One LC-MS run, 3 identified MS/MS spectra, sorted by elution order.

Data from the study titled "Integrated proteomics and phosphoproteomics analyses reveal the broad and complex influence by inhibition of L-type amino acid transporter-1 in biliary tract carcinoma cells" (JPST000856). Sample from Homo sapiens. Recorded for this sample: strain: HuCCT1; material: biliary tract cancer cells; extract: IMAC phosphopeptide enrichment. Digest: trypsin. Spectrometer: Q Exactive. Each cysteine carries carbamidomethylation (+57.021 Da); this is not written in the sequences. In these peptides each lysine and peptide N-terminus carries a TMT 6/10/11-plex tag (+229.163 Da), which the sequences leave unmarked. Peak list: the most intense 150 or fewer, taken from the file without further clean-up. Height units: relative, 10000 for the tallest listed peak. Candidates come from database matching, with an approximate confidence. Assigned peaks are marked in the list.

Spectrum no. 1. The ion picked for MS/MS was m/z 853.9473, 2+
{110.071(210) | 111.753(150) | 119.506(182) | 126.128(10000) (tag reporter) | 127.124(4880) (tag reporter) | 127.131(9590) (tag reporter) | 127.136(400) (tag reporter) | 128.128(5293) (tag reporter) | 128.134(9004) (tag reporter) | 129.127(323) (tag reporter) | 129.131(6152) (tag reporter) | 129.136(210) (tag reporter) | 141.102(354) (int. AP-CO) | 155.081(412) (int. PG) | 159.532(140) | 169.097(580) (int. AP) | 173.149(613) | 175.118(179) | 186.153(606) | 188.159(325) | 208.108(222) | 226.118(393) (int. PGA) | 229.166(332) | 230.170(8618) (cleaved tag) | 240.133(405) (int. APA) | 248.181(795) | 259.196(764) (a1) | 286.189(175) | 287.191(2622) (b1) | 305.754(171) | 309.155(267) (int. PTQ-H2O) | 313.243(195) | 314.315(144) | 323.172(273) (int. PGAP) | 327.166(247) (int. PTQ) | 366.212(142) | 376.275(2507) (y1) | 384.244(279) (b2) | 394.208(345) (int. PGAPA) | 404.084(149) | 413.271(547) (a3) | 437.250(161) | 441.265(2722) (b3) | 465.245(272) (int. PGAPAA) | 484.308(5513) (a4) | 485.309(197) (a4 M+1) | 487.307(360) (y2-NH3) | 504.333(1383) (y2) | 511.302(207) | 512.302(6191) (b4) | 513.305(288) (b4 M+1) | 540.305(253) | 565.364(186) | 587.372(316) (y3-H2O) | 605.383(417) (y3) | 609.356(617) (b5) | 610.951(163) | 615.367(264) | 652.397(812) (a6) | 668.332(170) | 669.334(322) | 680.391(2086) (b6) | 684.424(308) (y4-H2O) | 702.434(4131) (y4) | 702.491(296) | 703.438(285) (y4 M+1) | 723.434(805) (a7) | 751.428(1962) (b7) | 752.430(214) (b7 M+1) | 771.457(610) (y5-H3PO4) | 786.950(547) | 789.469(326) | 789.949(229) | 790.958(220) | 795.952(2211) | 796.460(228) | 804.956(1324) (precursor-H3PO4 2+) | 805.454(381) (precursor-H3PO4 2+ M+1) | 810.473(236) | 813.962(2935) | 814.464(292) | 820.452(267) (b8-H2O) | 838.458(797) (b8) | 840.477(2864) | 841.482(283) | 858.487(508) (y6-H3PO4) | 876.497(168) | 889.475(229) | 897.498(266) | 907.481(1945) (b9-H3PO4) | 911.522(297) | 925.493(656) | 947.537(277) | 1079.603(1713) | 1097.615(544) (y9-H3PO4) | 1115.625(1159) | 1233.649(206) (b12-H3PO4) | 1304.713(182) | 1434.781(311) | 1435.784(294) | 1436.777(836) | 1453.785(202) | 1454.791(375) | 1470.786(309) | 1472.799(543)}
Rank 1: GPGAPAASS[+79.9663]PTQK
Chance of being right: 0.95

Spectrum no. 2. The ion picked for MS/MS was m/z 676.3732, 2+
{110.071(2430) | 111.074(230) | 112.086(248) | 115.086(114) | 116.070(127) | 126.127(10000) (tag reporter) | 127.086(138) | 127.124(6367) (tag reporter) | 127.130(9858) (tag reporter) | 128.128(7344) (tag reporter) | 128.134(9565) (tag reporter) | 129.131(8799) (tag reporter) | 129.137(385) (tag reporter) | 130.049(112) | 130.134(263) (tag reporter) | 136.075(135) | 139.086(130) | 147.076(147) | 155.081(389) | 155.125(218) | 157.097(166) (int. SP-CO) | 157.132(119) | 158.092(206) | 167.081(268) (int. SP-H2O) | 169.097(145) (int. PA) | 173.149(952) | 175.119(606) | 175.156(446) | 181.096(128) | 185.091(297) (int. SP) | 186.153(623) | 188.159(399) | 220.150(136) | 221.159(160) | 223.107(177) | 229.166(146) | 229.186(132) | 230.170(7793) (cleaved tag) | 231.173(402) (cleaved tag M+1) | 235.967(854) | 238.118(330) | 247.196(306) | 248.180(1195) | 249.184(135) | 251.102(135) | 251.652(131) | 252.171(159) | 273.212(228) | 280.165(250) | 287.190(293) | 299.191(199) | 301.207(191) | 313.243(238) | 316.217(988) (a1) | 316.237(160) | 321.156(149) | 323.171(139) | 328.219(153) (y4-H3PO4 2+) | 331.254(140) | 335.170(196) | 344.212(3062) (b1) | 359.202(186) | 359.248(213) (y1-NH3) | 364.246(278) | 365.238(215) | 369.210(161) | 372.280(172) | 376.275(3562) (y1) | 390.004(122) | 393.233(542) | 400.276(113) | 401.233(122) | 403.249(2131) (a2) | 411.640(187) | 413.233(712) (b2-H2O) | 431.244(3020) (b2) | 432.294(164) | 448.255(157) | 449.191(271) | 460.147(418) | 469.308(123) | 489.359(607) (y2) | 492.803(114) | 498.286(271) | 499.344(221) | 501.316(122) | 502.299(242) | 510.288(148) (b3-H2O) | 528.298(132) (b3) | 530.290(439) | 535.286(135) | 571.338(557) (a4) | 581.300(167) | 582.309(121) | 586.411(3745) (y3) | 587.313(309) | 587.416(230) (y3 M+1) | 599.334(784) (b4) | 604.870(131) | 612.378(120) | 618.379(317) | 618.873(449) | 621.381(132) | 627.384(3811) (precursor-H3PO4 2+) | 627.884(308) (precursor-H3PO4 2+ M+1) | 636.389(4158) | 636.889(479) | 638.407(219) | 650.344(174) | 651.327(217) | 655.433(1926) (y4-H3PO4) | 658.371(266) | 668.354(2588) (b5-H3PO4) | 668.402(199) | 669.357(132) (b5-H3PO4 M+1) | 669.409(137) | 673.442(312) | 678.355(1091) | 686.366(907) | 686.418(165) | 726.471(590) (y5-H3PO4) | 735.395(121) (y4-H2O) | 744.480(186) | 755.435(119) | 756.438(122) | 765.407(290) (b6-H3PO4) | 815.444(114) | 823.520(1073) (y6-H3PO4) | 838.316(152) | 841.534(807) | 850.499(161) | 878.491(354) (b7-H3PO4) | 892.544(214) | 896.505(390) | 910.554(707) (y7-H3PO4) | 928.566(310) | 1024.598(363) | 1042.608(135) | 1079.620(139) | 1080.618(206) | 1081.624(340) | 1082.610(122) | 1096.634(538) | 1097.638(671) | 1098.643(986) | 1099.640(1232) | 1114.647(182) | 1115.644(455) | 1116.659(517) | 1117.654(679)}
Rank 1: NSPAS[+79.9663]PLK
Chance of being right: 0.99

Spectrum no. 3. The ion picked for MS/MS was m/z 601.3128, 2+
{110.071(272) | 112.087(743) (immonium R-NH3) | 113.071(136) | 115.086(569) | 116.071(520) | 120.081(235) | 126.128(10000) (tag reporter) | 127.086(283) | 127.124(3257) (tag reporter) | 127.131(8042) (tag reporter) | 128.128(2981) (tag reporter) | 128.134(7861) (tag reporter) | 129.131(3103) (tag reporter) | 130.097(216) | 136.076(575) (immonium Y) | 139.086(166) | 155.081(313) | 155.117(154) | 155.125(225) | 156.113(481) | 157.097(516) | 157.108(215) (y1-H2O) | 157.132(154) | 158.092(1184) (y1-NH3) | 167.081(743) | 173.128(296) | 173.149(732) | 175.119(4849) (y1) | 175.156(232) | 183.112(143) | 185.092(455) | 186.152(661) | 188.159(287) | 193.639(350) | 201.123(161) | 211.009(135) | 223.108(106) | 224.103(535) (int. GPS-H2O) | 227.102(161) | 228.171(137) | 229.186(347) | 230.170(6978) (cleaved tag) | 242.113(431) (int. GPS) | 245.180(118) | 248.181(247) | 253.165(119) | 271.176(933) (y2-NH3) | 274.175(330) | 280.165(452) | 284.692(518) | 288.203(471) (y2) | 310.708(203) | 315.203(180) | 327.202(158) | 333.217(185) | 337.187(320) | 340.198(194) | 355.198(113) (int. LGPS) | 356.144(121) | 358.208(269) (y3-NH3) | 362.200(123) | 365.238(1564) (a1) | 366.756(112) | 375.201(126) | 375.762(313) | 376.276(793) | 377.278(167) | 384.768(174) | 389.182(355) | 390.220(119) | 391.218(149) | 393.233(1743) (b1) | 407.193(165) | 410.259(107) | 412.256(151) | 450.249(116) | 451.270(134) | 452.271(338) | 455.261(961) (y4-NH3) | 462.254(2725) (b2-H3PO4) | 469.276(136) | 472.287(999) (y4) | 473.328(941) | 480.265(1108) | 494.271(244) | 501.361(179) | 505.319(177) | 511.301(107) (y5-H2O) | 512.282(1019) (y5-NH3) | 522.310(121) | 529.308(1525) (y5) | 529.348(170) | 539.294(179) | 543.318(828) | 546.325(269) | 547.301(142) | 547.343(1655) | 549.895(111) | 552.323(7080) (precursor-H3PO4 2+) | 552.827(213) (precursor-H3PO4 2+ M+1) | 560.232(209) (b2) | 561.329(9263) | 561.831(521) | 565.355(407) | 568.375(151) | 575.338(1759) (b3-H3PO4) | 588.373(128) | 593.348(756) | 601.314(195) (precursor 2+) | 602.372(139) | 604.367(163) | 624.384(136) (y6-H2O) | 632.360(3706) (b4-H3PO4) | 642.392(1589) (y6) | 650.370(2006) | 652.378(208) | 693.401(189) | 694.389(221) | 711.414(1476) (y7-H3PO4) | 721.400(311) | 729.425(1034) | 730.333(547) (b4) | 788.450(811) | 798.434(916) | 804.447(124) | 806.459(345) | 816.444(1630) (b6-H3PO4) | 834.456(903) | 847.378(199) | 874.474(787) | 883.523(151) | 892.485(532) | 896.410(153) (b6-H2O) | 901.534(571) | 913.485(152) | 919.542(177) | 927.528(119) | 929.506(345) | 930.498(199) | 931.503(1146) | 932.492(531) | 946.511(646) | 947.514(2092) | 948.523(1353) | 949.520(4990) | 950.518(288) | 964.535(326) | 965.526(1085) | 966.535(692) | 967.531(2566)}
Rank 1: YS[+79.9663]LGPSLR
Chance of being right: 0.99